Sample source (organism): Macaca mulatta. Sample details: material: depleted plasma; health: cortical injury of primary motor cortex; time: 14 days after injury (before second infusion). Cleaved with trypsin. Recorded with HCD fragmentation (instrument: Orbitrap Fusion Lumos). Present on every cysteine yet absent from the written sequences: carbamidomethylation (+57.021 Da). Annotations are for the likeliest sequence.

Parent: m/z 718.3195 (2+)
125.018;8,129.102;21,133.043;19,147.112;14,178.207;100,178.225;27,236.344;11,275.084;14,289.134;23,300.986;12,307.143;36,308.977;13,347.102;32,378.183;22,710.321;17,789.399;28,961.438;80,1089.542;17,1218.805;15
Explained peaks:
ion	m/z
y1-H2O	129.102
imm(C(cam))	133.043
y1	147.112
y2-H2O	289.134
y2	307.143
b3	347.102
y3	378.183
y8	789.399
y10	961.438
y11	1089.542
Peptide call: DACKGDSGGPLACK
How sure: high
Not ruled out: nothing close
Modified residues: only the fixed ones; Formula: C56H94N18O22S2; Calculated mass: 1434.6231 Da; Error: +0.9 ppm; Bond coverage: 6 of 13; Neutral mass: 1434.624 Da; Stretches of unproven order: D1-C3, G5-D6, S7-L11